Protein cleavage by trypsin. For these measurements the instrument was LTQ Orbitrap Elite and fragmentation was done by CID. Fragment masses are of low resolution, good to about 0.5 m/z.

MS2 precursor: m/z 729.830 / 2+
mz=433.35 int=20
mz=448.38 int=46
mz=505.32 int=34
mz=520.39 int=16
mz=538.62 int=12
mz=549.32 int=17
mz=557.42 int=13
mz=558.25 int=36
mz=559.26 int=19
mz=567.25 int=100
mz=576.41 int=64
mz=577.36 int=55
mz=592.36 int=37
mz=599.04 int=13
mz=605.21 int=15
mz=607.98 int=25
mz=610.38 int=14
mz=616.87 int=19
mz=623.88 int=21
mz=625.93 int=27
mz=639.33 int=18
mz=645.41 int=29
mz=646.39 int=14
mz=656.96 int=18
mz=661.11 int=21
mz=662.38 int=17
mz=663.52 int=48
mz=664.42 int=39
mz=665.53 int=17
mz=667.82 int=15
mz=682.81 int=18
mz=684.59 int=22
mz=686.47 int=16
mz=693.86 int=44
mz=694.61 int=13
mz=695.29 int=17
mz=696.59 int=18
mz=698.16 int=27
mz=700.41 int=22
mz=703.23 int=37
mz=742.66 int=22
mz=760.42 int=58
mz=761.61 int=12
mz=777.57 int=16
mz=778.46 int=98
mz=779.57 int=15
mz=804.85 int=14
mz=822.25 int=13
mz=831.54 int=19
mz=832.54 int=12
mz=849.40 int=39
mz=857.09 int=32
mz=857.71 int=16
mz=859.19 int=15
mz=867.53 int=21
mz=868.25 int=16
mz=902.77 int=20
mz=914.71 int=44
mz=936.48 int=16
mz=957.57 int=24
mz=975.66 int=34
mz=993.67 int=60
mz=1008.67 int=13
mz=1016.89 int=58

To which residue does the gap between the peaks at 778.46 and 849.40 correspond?
The match is alanine (A): gap 70.94, residue mass 71.04.

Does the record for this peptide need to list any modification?
Yes, the peptide carries cyclisation to pyroglutamate on the N-terminus.

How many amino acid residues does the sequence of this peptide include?
18 residues long.

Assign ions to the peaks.
* 778.46 = y10
* 576.41 = y15^2
* 993.67 = y13
* 448.38 = b5-H2O
* 849.40 = y11
* 592.36 = b7-H2O
* 505.32 = b6-H2O
* 625.93 = y16^2
* 433.35 = y5
* 936.48 = y12
* 520.39 = y6
* 779.57 = y10 isotope
* 610.38 = b7

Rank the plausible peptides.
(-17.03)-QPVGTGSAGGSGSGGSGR - 0.99